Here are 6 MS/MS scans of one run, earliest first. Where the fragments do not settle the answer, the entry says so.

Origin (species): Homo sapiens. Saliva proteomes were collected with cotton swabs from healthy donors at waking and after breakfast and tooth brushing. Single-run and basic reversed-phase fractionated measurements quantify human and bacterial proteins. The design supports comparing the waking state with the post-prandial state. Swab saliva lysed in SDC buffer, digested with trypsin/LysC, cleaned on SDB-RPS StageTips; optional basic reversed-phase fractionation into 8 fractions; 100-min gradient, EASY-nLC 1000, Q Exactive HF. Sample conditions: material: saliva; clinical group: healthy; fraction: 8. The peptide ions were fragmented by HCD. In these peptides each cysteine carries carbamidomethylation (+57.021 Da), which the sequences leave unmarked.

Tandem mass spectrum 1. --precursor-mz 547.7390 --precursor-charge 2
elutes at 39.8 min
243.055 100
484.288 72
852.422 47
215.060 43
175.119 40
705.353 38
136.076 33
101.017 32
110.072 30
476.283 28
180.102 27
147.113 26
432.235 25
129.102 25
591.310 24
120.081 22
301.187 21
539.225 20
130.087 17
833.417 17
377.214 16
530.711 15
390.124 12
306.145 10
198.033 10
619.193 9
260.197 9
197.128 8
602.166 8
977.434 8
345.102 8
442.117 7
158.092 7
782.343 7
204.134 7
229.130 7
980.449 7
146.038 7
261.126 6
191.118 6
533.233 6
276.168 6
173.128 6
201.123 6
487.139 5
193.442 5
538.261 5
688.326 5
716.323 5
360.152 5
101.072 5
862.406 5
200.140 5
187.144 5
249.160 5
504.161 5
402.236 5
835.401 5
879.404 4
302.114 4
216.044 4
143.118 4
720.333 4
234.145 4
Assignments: 147.113 is y1, 129.102 is y1-H2O, 120.081 is F immonium, 539.225 is precursor-NH3^2+, 130.087 is y1-NH3, 101.072 is a1
Proposed peptide: QNFNDAEEK
Match confidence: toss-up, 60%
Also possible: none in contention

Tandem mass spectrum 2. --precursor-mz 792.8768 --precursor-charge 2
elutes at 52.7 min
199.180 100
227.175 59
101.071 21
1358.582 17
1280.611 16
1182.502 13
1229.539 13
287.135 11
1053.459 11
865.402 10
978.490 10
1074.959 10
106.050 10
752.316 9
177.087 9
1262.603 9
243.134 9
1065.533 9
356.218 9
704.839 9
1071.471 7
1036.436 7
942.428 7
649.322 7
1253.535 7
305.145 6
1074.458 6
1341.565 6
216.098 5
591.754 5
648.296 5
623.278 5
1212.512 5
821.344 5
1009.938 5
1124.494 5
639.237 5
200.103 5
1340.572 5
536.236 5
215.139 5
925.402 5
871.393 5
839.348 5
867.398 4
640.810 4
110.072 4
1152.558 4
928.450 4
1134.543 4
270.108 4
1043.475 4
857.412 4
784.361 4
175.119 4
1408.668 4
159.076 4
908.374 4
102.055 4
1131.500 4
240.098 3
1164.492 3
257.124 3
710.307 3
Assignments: 199.180 is a2, 227.175 is b2, 101.071 is Q immonium, 1358.582 is y13, 1280.611 is b12, 1229.539 is y12, 287.135 is y3-H2O, 865.402 is b8, 978.490 is b9, 106.050 is y1, 177.087 is y2, 1262.603 is b12-H2O, 243.134 is internal LE, 356.218 is b3, 704.839 is b13^2+, 305.145 is y3, 1341.565 is y13-NH3, 216.098 is internal SQ, 1212.512 is y12-NH3, 200.103 is internal QA, 1340.572 is y13-H2O, 215.139 is internal LE-CO, 640.810 is b12^2+, 110.072 is H immonium, 1152.558 is b11, 928.450 is y9, 1134.543 is b11-H2O, 1043.475 is y10, 857.412 is y8, 784.361 is precursor-NH3^2+, 1408.668 is b13, 159.076 is y2-H2O, 102.055 is E immonium, 257.124 is internal QQ
Proposed peptide: LLEGEDAHLSSQQAS
Match confidence: near certain, 99%
Also possible: none in contention
Chemical formula: C65H105N19O27
Precursor error: -2.3 ppm
Organism: Homo sapiens
Order not shown by the fragments: G4-E5

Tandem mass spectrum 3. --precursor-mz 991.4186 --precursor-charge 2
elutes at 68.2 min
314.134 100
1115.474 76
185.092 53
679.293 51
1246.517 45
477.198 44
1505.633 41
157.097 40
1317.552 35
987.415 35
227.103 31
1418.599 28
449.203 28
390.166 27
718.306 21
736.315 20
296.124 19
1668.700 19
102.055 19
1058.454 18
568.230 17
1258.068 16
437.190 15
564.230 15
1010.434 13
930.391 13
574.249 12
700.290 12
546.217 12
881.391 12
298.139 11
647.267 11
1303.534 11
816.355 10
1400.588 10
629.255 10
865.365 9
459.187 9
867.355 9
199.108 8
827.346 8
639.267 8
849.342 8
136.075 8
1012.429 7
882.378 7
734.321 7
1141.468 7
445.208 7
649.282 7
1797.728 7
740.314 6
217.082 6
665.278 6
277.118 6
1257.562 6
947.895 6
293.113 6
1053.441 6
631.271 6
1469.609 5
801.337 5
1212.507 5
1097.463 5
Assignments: 314.134 is b3, 1115.474 is y12, 185.092 is b2, 679.293 is y6, 1246.517 is y13, 477.198 is b4, 1505.633 is y16, 157.097 is a2, 1317.552 is y14, 987.415 is y10, 227.103 is internal PE, 1418.599 is y15, 449.203 is a4, 390.166 is internal PEY, 718.306 is b7-H2O, 736.315 is b7, 296.124 is b3-H2O, 1668.700 is y17, 102.055 is E immonium, 1058.454 is y11, 564.230 is b5, 930.391 is y9, 574.249 is internal PEAFE, 546.217 is b5-H2O, 298.139 is internal PEA, 647.267 is b6-H2O, 1303.534 is b14, 816.355 is y7, 1400.588 is b15, 865.365 is b18-H2O^2+, 459.187 is b4-H2O, 867.355 is b8, 199.108 is internal PE-CO, 849.342 is b8-H2O, 136.075 is Y immonium, 445.208 is internal PEAF, 649.282 is internal PEYSTA, 1797.728 is y18, 217.082 is y2-H2O, 665.278 is b6, 277.118 is internal FE, 947.895 is y19^2+, 293.113 is internal EY, 1097.463 is y12-H2O
Proposed peptide: SPEYSTAMGAGGGHPEAFES
Match confidence: near certain, 99%
Also possible: none in contention
Chemical formula: C84H120N22O32S
Precursor error: +3.4 ppm
Organism: Homo sapiens
Order not shown by the fragments: E16-S20

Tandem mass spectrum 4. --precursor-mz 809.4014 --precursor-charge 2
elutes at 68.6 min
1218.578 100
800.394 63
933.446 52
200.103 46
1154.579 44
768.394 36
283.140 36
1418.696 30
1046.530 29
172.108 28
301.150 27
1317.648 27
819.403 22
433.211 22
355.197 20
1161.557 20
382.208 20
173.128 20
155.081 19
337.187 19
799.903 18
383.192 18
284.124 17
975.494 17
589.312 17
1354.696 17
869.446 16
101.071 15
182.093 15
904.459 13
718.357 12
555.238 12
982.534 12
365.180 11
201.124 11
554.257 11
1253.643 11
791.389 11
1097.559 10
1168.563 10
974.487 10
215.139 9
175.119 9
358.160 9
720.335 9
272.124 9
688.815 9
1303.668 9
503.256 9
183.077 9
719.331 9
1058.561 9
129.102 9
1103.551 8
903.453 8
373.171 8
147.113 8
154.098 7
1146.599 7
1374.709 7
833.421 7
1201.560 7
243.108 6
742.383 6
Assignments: 1218.578 is y11, 800.394 is precursor-H2O^2+, 933.446 is y8, 200.103 is b2, 1154.579 is y11-CH4SO, 283.140 is b3-H2O, 1418.696 is y13, 1046.530 is y9, 172.108 is a2, 301.150 is b3, 1317.648 is y12, 819.403 is y7, 433.211 is y4, 1161.557 is y10, 382.208 is b4-H2O, 173.128 is internal TV-CO, 155.081 is internal PG, 383.192 is b4-NH3, 284.124 is b3-NH3, 589.312 is y5, 1354.696 is y13-CH4SO, 869.446 is y8-CH4SO, 101.071 is a1, 182.093 is b2-H2O, 718.357 is y6, 555.238 is b6-NH3, 982.534 is y9-CH4SO, 201.124 is internal TV, 554.257 is b6-H2O, 1253.643 is y12-CH4SO, 1097.559 is y10-CH4SO, 1168.563 is b11-NH3, 215.139 is y2-CH4SO, 272.124 is internal VGD, 183.077 is b2-NH3, 373.171 is internal TVGD, 1201.560 is y11-NH3
Proposed peptide: QATVGDINTERPGM[Oxidation]L
Match confidence: near certain, 99%
Also possible: none in contention
Chemical formula: C66H112N20O25S
Precursor error: +3.4 ppm
Organism: Homo sapiens
Order not shown by the fragments: Q1-A2, P12-L15

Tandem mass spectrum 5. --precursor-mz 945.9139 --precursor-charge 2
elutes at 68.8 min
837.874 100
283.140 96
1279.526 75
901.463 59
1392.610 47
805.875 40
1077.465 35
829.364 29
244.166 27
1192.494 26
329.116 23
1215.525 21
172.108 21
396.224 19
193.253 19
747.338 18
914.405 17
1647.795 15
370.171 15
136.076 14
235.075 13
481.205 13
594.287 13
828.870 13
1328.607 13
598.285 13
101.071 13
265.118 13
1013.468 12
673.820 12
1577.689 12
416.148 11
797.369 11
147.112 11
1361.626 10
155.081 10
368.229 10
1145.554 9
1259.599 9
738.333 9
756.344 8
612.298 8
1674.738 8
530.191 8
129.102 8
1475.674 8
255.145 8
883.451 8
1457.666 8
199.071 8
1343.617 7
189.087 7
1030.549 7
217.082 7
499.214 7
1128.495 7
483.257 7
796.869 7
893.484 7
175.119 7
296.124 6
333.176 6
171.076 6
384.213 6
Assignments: 837.874 is y14^2+, 283.140 is internal PGQ, 1279.526 is y10, 1392.610 is y11, 805.875 is y14-CH4SO^2+, 1077.465 is y8, 829.364 is y14-NH3^2+, 1192.494 is y9, 329.116 is y2, 1215.525 is y10-CH4SO, 396.224 is internal PGQL, 914.405 is y7, 370.171 is internal SPGQ, 136.076 is Y immonium, 235.075 is internal SM[Oxidation], 481.205 is b5-H2O, 594.287 is b6-H2O, 828.870 is y14-H2O^2+, 1328.607 is y11-CH4SO, 598.285 is internal PGQLSD, 101.071 is Q immonium, 265.118 is y2-CH4SO, 1013.468 is y8-CH4SO, 1577.689 is y13, 416.148 is y3, 1361.626 is b12, 155.081 is internal PG, 612.298 is b6, 1674.738 is y14, 530.191 is y4, 1475.674 is b13, 1457.666 is b13-H2O, 199.071 is b2-H2O, 1343.617 is b12-H2O, 189.087 is a2, 217.082 is b2, 499.214 is b5, 1128.495 is y9-CH4SO, 483.257 is internal PGQLS, 296.124 is b3-H2O
Proposed peptide: ESPGQLSDYRVENSM[Oxidation]Y
Match confidence: near certain, 99%
Also possible: none in contention
Chemical formula: C79H119N21O31S
Precursor error: +1.6 ppm
Organism: Homo sapiens
Order not shown by the fragments: E1-S2, G4-Q5, R10-E12, M15-Y16

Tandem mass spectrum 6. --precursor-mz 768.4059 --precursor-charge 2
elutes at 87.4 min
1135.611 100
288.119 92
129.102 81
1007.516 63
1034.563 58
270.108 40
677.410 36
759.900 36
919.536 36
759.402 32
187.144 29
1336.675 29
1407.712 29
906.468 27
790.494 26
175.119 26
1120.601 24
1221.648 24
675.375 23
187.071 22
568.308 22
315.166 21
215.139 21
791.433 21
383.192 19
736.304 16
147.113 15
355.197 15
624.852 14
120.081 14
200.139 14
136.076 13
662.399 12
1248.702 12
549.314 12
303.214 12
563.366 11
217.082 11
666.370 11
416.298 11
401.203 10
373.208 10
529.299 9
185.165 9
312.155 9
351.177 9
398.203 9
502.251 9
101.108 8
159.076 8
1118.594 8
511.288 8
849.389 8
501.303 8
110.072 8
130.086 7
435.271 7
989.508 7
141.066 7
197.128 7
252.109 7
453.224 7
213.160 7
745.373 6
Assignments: no assignments
Proposed peptide: none found